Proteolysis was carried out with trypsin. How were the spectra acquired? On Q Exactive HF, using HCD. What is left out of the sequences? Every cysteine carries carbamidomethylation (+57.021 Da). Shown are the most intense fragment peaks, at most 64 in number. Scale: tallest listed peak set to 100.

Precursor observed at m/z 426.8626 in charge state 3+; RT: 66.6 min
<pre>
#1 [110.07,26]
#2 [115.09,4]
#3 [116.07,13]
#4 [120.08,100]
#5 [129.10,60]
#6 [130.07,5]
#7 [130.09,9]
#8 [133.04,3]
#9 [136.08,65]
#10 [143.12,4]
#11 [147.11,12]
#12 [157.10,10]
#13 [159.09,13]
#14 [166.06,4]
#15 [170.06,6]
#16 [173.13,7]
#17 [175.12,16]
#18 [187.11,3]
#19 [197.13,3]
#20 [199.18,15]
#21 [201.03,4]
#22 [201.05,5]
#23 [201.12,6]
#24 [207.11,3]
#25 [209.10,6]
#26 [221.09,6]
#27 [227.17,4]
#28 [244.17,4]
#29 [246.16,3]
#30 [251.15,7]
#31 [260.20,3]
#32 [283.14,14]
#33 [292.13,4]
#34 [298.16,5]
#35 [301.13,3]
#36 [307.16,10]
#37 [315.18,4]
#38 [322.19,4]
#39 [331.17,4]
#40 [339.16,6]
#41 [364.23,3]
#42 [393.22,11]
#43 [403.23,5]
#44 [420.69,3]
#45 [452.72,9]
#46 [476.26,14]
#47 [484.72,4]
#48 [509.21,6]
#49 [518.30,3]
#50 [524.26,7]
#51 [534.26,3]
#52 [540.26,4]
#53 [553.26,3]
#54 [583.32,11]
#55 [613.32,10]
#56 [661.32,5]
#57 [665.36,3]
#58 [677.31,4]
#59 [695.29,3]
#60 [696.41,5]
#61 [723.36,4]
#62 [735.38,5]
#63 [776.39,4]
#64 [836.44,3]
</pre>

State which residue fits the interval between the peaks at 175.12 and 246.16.
They sit 71.04 apart, and that matches alanine (A) (residue mass 71.04).

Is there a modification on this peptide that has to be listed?
Yes, the peptide has oxidation on M7.

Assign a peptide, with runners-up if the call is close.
{"FYGAYHM[Oxidation]FAR": 0.90, "FYGAYH[Oxidation]MFAR": 0.10}

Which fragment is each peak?
120.08 imm. F, 136.08 imm. Y, 110.07 imm. H, 175.12 y1, 476.26 y4-CH4SO, 283.14 a2, 393.22 y3, 307.16 y5-CH4SO++, 613.32 y5-CH4SO, 452.72 y8-CH4SO++, 221.09 int(YG), 339.16 y5++, 677.31 y5, 484.72 y8++, 776.39 y6-CH4SO, 540.26 y4, 292.13 int(YGA), 420.69 y6++, 301.13 int(YH), 246.16 y2

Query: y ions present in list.
y1, y2, y3, y4, y5, y6 and y8.

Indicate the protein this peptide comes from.
Uncharacterized protein (GEV33_014427, A0A8J6H608), residues 380 to 389; the same sequence is also encoded elsewhere (other genes: 1).

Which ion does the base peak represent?
The m/z 120.08 peak is imm. F, meaning the immonium ion of phenylalanine.

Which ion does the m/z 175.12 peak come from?
The peak at m/z 175.12 is the ion y1, which here means the last residue (R), charge 1+.